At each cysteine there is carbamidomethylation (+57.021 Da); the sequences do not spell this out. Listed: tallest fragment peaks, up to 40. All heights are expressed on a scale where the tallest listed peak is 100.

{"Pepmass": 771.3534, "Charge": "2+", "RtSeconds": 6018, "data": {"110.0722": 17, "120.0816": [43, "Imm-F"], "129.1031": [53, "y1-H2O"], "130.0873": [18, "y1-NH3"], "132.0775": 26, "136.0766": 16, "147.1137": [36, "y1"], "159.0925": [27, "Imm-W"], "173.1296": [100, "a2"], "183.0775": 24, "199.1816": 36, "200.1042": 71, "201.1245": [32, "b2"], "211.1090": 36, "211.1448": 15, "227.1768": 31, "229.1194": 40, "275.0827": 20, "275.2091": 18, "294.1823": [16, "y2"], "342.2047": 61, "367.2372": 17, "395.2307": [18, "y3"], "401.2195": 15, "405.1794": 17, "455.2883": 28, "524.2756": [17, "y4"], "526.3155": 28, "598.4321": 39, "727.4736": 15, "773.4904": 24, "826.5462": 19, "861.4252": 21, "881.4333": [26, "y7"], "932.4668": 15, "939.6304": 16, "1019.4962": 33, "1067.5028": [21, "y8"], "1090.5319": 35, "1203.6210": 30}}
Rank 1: SLNCWEEVETFK (very strong)
Mods: only the fixed ones; Molecular formula: C68H100N16O23S; Monoisotopic mass: 1540.6868 Da; Error: +3.5 ppm; Explained intensity: 35%; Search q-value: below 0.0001; Protein match: MICOS complex subunit MIC19 (CAALFM_C100450CA, A0A1D8PC73); Residues the ladder does not order: S1-L2, N3-C4, E6-V8
Another precursor seems to contribute: AQFEQLVEPLIKK (2+, m/z 771.95): 200.1042 -> b2, 275.2091 -> y2, 598.4321 -> y5, 727.4736 -> y6, 826.5462 -> y7, 939.6304 -> y8

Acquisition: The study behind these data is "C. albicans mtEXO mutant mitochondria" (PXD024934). The sample originates from Candida albicans. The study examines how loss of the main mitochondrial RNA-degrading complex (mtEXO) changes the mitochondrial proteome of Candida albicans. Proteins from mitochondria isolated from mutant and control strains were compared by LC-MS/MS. The sample: material: isolated mitochondria; extract: FASP trypsin digest. Enzymatic digestion was performed using trypsin. Note that the data were acquired on LTQ Orbitrap Elite with HCD fragmentation.